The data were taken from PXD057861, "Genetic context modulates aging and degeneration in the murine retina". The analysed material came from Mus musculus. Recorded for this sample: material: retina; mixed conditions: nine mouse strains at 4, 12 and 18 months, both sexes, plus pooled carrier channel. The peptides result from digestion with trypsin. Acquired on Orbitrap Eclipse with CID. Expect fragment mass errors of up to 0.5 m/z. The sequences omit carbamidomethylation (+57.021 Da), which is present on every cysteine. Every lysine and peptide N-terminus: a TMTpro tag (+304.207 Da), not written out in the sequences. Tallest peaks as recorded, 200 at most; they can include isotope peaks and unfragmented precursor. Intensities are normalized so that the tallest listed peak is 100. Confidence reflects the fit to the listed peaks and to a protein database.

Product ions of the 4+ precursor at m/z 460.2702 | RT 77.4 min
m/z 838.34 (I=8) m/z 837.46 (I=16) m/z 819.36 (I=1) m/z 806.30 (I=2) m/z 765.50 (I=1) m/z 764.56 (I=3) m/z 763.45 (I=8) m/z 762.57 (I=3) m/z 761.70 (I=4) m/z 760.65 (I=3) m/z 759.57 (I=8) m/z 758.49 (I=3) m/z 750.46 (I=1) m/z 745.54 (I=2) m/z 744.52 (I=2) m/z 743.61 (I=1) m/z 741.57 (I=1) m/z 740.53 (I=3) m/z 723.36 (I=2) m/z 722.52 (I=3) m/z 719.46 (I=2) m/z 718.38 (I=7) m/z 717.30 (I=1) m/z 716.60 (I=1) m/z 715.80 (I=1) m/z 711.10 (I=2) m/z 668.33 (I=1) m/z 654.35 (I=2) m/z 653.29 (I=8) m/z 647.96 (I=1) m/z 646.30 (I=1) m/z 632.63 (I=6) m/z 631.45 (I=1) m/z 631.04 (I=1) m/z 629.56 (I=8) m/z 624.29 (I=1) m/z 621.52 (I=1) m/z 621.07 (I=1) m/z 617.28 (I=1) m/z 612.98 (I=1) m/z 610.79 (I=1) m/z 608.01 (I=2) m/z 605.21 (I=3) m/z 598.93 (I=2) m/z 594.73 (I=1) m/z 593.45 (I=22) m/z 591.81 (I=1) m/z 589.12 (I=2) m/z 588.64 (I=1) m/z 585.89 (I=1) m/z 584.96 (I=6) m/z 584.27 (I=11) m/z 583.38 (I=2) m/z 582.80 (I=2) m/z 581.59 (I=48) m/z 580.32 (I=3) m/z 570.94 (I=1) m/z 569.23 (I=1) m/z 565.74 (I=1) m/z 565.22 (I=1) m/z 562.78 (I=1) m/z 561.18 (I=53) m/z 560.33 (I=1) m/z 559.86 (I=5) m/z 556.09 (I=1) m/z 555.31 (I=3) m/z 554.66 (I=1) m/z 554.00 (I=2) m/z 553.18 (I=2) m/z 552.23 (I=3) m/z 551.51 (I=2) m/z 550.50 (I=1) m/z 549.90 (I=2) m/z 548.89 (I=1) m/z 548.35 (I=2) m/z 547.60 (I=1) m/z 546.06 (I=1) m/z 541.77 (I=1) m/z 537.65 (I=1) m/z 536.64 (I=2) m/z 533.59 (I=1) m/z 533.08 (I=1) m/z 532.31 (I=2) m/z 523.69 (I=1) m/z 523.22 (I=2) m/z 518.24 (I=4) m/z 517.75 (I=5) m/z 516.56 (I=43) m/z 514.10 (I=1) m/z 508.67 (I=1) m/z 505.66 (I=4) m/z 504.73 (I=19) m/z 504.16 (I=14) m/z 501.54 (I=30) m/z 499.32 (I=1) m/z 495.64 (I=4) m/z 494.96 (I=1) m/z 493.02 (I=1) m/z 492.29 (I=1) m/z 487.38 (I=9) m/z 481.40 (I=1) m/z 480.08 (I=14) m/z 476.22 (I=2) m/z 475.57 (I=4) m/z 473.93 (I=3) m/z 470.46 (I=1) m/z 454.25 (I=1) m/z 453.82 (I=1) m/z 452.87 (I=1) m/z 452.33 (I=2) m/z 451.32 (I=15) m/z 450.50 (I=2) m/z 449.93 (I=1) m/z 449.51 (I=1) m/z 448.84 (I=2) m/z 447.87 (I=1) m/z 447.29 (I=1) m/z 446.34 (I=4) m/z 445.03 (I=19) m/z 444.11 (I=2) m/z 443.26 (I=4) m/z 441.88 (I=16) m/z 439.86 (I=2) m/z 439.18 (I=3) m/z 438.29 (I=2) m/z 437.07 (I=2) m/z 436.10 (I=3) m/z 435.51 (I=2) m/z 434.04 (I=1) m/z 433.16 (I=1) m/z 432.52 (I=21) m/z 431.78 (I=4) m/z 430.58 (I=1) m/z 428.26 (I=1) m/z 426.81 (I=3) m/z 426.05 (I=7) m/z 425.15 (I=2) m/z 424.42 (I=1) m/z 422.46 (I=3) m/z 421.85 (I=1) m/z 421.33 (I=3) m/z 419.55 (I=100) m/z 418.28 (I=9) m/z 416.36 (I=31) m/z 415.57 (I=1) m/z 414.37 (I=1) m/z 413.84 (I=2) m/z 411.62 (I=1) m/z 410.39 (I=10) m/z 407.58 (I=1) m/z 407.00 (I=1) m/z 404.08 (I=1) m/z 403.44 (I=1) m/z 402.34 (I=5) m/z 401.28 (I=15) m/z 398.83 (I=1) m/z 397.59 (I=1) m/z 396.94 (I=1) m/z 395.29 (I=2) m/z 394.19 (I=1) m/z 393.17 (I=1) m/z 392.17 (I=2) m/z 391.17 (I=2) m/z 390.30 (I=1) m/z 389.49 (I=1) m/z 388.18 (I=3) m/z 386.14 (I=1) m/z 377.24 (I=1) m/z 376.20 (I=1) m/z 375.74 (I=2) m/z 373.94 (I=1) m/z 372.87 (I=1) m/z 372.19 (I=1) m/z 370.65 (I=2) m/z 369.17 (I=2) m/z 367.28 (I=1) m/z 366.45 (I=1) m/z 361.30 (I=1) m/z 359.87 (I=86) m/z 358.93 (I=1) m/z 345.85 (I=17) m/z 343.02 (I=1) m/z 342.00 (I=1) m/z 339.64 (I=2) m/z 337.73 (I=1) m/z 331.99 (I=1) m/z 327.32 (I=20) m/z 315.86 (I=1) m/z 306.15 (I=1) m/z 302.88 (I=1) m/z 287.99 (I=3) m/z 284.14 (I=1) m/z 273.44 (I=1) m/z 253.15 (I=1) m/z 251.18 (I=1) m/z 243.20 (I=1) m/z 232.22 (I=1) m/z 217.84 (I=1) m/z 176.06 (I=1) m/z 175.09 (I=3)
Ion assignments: y1 +R = 175.09 | y3 +LL = 401.28 | y5++ +HD = 327.32 | y7 +PS = 837.46 | y7++ = 419.55 | y9++ +GI = 504.73 | y10++ +L = 561.18 | b1 +L = 418.28 | b3 +YH = 718.38 | b3++ = 359.87 | b4++ +L = 416.36 | b5++ +G = 445.03 | b6++ +I = 501.54 | b8++ +PS = 593.45 | b9+++ +H = 441.88 | b10+++ +D = 480.08 | y7-H2O++ = 410.39 | b8-H2O++ = 584.27 | y3 iso1 = 402.34 | b3 iso1 = 719.46 | y7 iso1 = 838.34
Candidate: LYHLGIPSHDLLR 0.99
Modifications: only the fixed ones | Share of listed intensity explained: 51% | Bond coverage: 9 of 12 | Precursor neutral mass: 1837.052 Da | Residues the ladder does not order: Y2-H3, P7-S8